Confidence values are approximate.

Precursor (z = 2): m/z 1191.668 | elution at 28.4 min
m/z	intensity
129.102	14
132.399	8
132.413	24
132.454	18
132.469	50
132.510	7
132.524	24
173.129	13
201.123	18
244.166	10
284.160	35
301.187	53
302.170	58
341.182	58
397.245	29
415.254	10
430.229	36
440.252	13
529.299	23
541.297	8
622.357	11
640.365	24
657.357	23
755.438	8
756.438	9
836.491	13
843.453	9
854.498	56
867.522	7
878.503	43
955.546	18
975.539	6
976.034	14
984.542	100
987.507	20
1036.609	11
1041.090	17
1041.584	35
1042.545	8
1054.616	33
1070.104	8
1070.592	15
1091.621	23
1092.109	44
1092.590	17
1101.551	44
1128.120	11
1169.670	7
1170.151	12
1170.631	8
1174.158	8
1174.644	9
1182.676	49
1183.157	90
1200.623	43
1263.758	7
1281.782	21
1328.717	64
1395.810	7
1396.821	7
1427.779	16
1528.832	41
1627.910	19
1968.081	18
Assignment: SITLPDKVTVKVNGSSVQVEGPK
Certainty: 99%
Molecular formula: C104H180N28O35; Bond coverage: 17 of 22; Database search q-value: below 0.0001; Source protein: Large ribosomal subunit protein uL6 (rplF, B2UQM5); Location: 8-30; Neutral mass: 2381.321 Da; Residues whose order the peaks leave open: S1-I2, P5-D6, G14-S15, S16-V17, P22-K23
Fragment assignments:
129.102	y1-H2O
173.129	a2
201.123	b2
244.166	y2
284.160	b3-H2O
301.187	y3
302.170	b3
341.182	PDK internal
397.245	b4-H2O
415.254	b4
430.229	y4
440.252	PDKV internal
529.299	y5
541.297	PDKVT internal
640.365	PDKVTV internal
657.357	y6
755.438	b7
836.491	b8-H2O
843.453	y8
854.498	b8
878.503	y17^2
955.546	b9
975.539	y19-H2O^2
976.034	y19-NH3^2
984.542	y19^2
987.507	y10
1036.609	b10-H2O
1041.090	y20^2
1041.584	b20^2
1054.616	b10
1091.621	y21^2
1101.551	y11
1182.676	parent-H2O^2
1183.157	parent-NH3^2
1200.623	y12
1263.758	b12-H2O
1281.782	b12
1328.717	y13
1395.810	b13
1396.821	b13 M+1
1427.779	y14
1528.832	y15
1627.910	y16
1968.081	y19

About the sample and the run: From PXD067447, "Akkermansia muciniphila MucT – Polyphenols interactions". Taxon: Akkermansia muciniphila ATCC BAA-835. Experimental condition: strain: MucT (ATCC BAA-835); material: cells; medium: basal medium; treatment: vehicle control; time: 12 h. The protease here was trypsin. These are HCD spectra acquired on Orbitrap Exploris 480.